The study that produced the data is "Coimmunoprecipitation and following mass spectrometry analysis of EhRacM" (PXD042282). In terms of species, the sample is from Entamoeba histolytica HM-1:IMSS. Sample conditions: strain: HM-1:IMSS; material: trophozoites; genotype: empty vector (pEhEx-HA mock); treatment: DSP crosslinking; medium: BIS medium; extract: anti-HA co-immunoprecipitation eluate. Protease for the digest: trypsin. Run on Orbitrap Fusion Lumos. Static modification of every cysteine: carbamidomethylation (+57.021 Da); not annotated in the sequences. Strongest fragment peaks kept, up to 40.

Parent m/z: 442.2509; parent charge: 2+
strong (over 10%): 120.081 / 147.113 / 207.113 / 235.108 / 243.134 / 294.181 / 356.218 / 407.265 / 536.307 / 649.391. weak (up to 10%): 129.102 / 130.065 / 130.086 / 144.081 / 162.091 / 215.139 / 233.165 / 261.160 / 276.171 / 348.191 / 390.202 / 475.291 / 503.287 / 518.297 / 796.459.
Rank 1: SFLELFK
Match probability: 0.99
Mods: none
Molecular formula: C44H66N8O11
Calculated monoisotopic mass: 882.4851 Da
Precursor mass error: +2.4 ppm
Intensity explained: 96%
Taxon: Entamoeba histolytica
Observed mass: 882.487 Da
Identified fragments: y1 = 147.11; y2 = 294.18; y3 = 407.27; y4 = 536.31; y5 = 649.39; y6 = 796.46; b2 = 235.11; b3 = 348.19; y1-H2O = 129.10; y1-NH3 = 130.09; y2-H2O = 276.17; y4-H2O = 518.30; a2 = 207.11; int(LE-CO) = 215.14; int(FL-CO) = 233.17; int(LE) = 243.13; int(FL) = 261.16; int(LEL) = 356.22; int(FLE) = 390.20; int(FLEL) = 503.29; immonium F = 120.08